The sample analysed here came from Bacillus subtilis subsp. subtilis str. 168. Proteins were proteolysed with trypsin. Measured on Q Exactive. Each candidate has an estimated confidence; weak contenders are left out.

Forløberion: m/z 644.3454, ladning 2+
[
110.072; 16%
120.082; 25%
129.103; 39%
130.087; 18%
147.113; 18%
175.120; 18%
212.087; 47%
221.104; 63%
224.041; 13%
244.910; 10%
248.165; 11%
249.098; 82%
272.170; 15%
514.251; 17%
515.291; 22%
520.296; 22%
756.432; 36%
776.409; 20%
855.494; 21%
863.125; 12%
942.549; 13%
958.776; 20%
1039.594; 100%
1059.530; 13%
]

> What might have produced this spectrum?
(-17.03)-QHPSVQLGVSPR 0.99

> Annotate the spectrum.
110.072 [imm(H)], 175.120 [y1], 221.104 [a2], 249.098 [b2], 272.170 [y2], 514.251 [b5-H2O], 515.291 [y5], 520.296 [y10++], 756.432 [y7], 855.494 [y8], 942.549 [y9], 1039.594 [y10]

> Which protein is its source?
Uncharacterized protein YeaC (yeaC, P94474), residues 237 to 248.

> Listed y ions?
y1, y2, y5, y7, y8, y9 and y10.

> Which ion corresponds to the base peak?
The peak at m/z 1039.594 belongs to y10, i.e. the last 10 residues (PSVQLGVSPR), charge 1+.

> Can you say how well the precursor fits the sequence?
Calculation gives m/z 644.3438, hence an error of +2.4 ppm.